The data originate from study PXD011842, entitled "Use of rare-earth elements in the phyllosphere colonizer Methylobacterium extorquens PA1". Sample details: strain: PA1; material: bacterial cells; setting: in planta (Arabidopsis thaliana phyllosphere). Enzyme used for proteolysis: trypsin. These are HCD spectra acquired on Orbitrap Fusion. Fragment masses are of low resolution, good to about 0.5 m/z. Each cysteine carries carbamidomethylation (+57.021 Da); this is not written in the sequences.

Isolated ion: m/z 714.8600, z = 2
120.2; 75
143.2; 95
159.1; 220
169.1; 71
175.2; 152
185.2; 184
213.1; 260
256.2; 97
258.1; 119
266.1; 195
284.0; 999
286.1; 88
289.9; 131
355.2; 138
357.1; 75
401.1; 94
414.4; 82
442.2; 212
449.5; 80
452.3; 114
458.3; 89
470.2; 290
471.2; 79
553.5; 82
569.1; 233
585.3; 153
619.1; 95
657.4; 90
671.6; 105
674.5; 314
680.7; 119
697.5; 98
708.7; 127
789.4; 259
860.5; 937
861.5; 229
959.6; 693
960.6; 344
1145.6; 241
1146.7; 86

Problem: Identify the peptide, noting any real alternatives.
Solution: DPAWVADGIISER
Confidence: 0.99
Alternative assignments: none found

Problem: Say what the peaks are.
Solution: 159.1 imm W; 175.2 y1+; 185.2 a2+; 213.1 b2+; 256.2 a3+; 266.1 b3-H2O+; 284.0 b3+; 286.1 y2-H2O+; 442.2 a4+; 452.3 b4-H2O+; 470.2 b4+; 471.2 b4+ iso1; 569.1 b5+; 657.4 y12++ or y6-NH3+; 674.5 y6+; 789.4 y7+; 860.5 y8+; 861.5 y8+ iso1; 959.6 y9+; 960.6 y9+ iso1; 1145.6 y10+; 1146.7 y10+ iso1

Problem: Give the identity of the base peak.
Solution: Peak m/z 284.0 -> b3+: the first 3 residues (DPA), charge 1+.